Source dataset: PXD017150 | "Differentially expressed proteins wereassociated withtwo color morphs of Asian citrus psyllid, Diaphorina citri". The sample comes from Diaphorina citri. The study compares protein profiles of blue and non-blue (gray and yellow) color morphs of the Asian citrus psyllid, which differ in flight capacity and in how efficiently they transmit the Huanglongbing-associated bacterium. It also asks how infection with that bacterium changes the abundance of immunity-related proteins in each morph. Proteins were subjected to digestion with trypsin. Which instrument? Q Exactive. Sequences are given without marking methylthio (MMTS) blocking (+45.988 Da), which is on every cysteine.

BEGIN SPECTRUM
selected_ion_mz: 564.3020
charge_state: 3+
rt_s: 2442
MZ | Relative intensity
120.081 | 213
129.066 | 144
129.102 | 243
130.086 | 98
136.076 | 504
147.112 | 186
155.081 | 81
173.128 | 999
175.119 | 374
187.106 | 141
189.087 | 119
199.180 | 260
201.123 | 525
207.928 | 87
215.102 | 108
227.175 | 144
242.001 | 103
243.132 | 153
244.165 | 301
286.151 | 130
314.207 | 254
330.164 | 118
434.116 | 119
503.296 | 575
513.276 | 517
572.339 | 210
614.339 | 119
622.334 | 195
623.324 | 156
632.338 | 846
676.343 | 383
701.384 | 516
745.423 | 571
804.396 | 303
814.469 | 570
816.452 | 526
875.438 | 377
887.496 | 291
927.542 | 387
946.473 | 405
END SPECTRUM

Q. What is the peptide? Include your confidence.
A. NRLEYQAALESIQR [secure]

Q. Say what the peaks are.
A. 632.338 -> y5 | 503.296 -> y4 | 745.423 -> y6 | 816.452 -> y7 | 513.276 -> b4 | 136.076 -> immonium Y | 946.473 -> b8 | 676.343 -> b5 | 875.438 -> b7 | 175.119 -> y1 | 804.396 -> b6 | 887.496 -> y8 | 243.132 -> internal LE | 286.151 -> y2-17 | 330.164 -> b5-17(2+)
Probable second peptide in the scan: SIILESQLPK/2 at m/z 564.34, with 147.112 -> y1 | 201.123 -> b2 | 244.165 -> y2 | 314.207 -> b3 | 572.339 -> y5 | 701.384 -> y6 | 814.469 -> y7